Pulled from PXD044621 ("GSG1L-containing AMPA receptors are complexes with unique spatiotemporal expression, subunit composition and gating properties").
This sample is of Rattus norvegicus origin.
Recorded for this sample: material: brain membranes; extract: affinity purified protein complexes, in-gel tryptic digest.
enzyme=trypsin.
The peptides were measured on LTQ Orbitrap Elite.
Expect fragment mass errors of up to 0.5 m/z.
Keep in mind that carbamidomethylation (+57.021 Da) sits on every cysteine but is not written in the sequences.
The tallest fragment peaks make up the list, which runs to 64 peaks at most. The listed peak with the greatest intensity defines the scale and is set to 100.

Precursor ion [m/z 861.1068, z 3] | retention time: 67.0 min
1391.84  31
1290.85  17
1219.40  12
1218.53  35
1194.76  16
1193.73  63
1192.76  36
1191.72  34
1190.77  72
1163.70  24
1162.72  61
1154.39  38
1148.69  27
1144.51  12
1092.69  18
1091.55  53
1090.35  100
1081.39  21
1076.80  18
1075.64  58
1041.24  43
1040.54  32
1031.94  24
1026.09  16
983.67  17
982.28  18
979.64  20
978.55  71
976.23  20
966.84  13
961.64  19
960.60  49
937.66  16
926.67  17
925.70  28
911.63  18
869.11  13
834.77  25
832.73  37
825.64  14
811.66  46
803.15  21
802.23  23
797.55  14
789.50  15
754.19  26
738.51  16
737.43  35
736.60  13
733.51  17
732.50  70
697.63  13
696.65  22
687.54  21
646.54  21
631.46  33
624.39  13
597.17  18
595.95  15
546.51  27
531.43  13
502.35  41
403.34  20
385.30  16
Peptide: LHEDELLQLVTQSDVETEVQQK
Reliability: very strong, 99%
Mods: none; Theoretical neutral mass: 2580.2919 Da; Mass error: +2.6 ppm; Bonds covered: 15 of 21; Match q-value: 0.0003; From protein: Golgin B1 (Golgb1, G3V6A8); Residues: 238-259
Peak labels: y_3 = 403.34, y_4 = 502.35, y_5 = 631.46, y_6 = 732.50, y_8 = 960.60, y_9 = 1075.64, y_10 = 1162.72, y_11 = 1290.85, y_12 = 1391.84, y_12 2+ = 696.65, b_5 = 624.39, b_6 = 737.43, b_8 = 978.55, b_9 2+ = 546.51, b_10 = 1190.77, b_10 2+ = 595.95, b_13 2+ = 754.19, b_14 2+ = 811.66, b_16 2+ = 925.70, b_17 2+ = 976.23, b_18 2+ = 1040.54, b_19 2+ = 1090.35, b_20 2+ = 1154.39, b_21 2+ = 1218.53, y_3-H2O = 385.30, y_12-H2O 2+ = 687.54, y_6 M+1 = 733.51, b_6 M+1 = 738.51, y_8 M+1 = 961.64, y_9 M+1 = 1076.80, y_10 M+1 = 1163.70, b_10 M+1 = 1191.72